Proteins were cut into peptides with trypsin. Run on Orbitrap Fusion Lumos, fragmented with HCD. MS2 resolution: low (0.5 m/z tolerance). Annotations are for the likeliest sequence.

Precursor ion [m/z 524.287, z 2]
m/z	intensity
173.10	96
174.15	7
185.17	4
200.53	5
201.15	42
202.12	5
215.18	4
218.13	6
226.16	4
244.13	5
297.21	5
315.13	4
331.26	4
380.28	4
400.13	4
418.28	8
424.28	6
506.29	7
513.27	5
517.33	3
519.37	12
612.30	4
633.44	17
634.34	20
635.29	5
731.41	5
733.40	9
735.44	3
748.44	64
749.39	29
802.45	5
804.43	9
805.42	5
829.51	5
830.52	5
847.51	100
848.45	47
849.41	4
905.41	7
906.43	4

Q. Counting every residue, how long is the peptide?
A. 10 residues long.

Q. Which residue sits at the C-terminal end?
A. It is lysine (K).

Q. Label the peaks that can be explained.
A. 218.13 (y2 +AK) | 331.26 (y3 +L) | 418.28 (y4 +S) | 519.37 (y5 +T) | 633.44 (y6 +N) | 748.44 (y7 +D) | 847.51 (y8 +V) | 424.28 (y8^2) | 201.15 (b2 +SL) | 731.41 (y7-NH3) | 829.51 (y8-H2O) | 612.30 (b6-H2O) | 173.10 (a2) | 802.45 (a8) | 749.39 (y7 M+1) | 848.45 (y8 M+1)

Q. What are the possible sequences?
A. SLVDNTSLAK 0.99